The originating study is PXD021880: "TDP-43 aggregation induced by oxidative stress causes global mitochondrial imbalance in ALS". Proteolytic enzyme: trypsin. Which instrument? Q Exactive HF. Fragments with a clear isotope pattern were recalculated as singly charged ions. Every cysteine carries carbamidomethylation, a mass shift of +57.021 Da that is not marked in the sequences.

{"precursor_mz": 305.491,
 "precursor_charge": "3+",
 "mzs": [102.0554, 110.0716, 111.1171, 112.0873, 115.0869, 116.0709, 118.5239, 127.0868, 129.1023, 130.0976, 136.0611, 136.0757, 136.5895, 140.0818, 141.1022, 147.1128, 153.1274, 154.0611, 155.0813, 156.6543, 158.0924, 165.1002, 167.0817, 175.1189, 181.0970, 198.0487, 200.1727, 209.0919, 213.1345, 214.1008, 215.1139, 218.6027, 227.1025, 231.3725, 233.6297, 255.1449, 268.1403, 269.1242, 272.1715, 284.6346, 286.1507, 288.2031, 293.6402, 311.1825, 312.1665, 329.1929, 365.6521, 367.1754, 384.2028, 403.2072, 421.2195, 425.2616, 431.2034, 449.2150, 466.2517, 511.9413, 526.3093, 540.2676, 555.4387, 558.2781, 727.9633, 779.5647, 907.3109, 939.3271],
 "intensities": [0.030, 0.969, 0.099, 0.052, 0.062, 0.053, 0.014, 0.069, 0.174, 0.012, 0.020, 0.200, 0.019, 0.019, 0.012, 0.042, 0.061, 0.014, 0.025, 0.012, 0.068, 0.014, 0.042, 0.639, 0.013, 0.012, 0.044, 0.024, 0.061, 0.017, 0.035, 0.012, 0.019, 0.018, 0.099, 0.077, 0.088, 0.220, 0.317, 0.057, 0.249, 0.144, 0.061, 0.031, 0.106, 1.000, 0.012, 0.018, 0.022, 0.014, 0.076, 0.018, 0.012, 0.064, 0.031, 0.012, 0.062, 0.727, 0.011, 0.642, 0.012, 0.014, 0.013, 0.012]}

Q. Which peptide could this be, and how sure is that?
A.
#1 ERYHGPR, 0.99

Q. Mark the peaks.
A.
- 102.0554: a(1)
- 110.0716: imm(H)
- 112.0873: imm(R-NH3)
- 127.0868: internal GP-CO
- 136.0757: imm(Y)
- 136.5895: y(2) 2+
- 155.0813: internal GP
- 158.0924: y(1)-NH3
- 165.1002: y(3) 2+
- 175.1189: y(1)
- 233.6297: y(4) 2+
- 255.1449: y(2)-NH3
- 268.1403: b(2)-H2O
- 269.1242: b(2)-NH3
- 272.1715: y(2)
- 284.6346: b(4)-H2O 2+
- 286.1507: b(2)
- 293.6402: b(4) 2+
- 311.1825: y(3)-H2O
- 312.1665: y(3)-NH3
- 329.1929: y(3)
- 421.2195: a(3)
- 431.2034: b(3)-H2O
- 449.2150: b(3)
- 466.2517: y(4)